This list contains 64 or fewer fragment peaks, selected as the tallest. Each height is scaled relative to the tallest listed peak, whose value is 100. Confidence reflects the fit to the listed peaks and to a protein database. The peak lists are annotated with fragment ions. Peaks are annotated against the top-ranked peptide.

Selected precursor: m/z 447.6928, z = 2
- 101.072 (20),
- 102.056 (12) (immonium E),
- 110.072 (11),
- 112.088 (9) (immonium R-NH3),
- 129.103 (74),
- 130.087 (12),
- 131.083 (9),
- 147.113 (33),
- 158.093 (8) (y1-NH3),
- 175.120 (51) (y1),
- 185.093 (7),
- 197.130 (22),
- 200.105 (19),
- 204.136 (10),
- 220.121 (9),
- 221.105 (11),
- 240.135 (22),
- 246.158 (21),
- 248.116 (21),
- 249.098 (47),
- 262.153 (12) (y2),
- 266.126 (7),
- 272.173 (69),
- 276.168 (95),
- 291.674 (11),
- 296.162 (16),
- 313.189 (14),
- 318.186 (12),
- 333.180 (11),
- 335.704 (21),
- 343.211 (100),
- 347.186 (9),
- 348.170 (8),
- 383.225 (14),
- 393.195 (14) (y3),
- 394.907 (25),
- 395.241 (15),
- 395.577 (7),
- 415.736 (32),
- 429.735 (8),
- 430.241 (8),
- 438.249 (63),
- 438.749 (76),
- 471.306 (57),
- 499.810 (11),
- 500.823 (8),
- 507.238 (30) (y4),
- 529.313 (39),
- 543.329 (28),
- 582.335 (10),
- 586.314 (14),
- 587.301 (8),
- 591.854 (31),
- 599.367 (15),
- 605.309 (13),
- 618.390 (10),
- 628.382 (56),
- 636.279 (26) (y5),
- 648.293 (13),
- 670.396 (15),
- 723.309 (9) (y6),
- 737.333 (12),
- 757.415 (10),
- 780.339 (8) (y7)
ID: GGGSENMSR
ID confidence: fairly high, 90%
PTMs: none
Calculated monoisotopic mass: 893.3661 Da
Matched intensity: 12%
Neutral mass: 893.371 Da
Order taken from the database: none

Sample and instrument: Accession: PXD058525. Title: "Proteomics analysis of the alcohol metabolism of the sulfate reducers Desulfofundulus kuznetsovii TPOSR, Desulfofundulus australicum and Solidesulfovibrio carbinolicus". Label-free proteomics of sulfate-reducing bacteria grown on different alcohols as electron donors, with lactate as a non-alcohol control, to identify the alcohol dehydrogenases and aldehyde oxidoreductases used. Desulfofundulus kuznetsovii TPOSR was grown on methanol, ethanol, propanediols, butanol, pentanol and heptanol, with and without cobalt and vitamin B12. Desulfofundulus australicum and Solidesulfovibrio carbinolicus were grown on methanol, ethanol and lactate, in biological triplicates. Sample conditions: material: cells; genotype: wild type; treatment: electron donor: methanol; dose: 20 mM; medium: sulfate basal medium with cobalt and vitamin B12; time: mid-exponential phase. Digest: trypsin. Precursors were fragmented using HCD; instrument: Orbitrap Exploris 480.